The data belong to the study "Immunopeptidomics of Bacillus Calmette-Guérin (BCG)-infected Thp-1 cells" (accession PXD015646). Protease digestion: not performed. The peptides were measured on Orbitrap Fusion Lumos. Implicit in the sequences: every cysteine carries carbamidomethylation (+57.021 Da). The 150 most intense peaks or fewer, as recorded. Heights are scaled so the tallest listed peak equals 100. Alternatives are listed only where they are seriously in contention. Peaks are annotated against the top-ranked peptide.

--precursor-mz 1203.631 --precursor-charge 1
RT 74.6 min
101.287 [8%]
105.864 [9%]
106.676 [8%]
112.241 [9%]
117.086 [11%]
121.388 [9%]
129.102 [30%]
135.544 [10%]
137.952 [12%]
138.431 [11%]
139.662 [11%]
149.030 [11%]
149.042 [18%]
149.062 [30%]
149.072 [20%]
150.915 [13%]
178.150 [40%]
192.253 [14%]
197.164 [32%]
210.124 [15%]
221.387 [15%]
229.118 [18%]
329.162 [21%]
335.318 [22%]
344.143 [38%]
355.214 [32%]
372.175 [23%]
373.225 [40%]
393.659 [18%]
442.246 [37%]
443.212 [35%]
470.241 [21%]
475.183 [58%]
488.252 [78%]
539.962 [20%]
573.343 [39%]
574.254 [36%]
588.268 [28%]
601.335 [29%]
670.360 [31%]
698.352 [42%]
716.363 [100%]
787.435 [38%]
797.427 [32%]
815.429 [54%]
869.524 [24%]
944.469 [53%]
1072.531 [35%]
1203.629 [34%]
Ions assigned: 716.363 [b6] | 488.252 [b4] | 475.183 [int. MDLD] | 815.429 [b7] | 944.469 [b8] | 698.352 [b6-H2O] | 373.225 [b3] | 573.343 [a5] | 787.435 [a7] | 344.143 [int. DLD] | 1072.531 [b9] | 443.212 [int. DLDV] | 1203.629 [prec] | 797.427 [b7-H2O] | 601.335 [b5]
ID: KLMDLDVEQL [confident]
Modifications: none | Calculated monoisotopic mass: 1202.6217 Da | Bonds covered: 7 of 9 | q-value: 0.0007 | Source protein: Proliferating cell nuclear antigen (PCNA, P12004) | Position in protein: 117-126 | Measured neutral mass: 1202.624 Da